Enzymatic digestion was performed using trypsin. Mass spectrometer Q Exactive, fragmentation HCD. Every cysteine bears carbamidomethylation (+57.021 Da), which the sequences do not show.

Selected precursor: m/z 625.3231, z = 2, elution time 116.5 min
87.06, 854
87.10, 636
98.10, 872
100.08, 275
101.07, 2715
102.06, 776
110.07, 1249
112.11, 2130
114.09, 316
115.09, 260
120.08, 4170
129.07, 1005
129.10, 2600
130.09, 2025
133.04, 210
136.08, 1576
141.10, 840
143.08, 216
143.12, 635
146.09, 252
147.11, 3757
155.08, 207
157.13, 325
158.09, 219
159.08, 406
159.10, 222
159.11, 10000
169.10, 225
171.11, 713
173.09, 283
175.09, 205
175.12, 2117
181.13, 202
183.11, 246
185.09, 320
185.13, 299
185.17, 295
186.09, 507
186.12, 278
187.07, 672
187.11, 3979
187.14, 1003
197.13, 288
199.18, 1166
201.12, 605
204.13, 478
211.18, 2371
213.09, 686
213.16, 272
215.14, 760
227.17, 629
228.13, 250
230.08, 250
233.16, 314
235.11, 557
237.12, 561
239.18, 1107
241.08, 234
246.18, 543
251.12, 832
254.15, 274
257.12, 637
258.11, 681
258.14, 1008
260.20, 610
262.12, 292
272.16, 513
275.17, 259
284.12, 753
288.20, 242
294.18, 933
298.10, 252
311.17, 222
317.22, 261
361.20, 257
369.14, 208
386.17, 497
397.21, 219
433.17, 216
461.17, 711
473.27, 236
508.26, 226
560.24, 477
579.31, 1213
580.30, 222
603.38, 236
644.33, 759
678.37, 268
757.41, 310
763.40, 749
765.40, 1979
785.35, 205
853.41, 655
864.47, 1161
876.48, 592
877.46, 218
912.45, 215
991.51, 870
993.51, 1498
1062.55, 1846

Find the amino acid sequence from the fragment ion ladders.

Taking the precursor at m/z 625.3231 with its charge of 2+, we get a neutral mass of 1248.632 Da.

y-ion series, C-terminus onward, starting at 19.018 (water plus a proton):
y1 175.12: +156.10 = R
y2 361.20: +186.08 = W
y3 508.26: +147.06 = F
y4 579.31: +71.05 = A
y5 678.37: +99.06 = V
y6 765.40: +87.03 = S
y7 864.47: +99.07 = V
y8 993.51: +129.04 = E
Step from the last y ion to MH+: 256.13 = a mass that would fit Q + Q

We read the b series from the N-terminus, starting from a proton (1.007):
b? 129.07: +128.06 = a mass that would fit Q, or A + G
b? 257.12: +128.05 = Q
b? 386.17: +129.05 = E

Putting the steps together: [128.06]QEVSVAFWR. This is not a full sequence.

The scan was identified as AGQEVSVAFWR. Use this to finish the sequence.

AG weighs 128.059, for the gap of 128.06.
The whole peptide comes to 1248.625 Da, against 1248.632 measured.

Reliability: 99%
Peak annotations: 175.12 y1, 361.20 y2, 508.26 y3, 579.31 y4, 678.37 y5, 765.40 y6, 864.47 y7, 993.51 y8, 129.07 b2, 257.12 b3, 386.17 b4, 158.09 y1-NH3, 369.14 b4-NH3, 101.07 a2, 258.14 int SVA, 102.06 Imm-E, 120.08 Imm-F